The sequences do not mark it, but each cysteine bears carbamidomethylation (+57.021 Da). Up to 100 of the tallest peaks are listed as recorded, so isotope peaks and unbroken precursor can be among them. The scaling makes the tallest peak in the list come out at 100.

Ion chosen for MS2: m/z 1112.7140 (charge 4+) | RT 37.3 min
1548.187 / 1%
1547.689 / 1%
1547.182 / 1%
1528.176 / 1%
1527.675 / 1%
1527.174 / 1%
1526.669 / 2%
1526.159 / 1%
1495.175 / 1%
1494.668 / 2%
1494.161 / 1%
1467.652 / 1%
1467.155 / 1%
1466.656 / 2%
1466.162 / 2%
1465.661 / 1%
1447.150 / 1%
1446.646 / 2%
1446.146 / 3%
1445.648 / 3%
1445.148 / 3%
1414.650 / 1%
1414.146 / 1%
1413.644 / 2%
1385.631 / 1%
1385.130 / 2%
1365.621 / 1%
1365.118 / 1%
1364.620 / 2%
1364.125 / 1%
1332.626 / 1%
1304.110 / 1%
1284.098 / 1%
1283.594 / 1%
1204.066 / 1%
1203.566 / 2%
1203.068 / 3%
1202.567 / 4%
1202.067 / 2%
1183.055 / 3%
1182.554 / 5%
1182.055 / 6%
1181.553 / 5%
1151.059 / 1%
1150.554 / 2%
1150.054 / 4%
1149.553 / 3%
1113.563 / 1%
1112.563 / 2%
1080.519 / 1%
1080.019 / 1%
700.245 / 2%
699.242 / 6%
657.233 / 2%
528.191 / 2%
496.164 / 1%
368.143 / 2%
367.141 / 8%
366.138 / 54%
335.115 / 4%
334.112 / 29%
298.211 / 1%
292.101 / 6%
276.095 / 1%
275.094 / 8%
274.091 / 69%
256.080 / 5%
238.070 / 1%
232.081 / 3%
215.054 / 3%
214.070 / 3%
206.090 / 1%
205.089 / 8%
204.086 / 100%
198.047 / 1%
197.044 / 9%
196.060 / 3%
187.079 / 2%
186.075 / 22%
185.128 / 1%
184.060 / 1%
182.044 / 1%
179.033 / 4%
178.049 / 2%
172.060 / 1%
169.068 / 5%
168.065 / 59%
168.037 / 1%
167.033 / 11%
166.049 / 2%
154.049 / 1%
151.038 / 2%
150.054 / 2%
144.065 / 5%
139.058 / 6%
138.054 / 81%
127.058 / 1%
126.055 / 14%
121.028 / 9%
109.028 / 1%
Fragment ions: no assignments
Ranked matches: no peptide assigned

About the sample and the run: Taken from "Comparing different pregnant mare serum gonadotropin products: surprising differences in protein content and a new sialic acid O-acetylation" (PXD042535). Species of origin: Equus caballus. Sample conditions: material: pregnant mare serum gonadotropin product; product: company A. The protease here was trypsin. What were the spectra measured on? Q Exactive.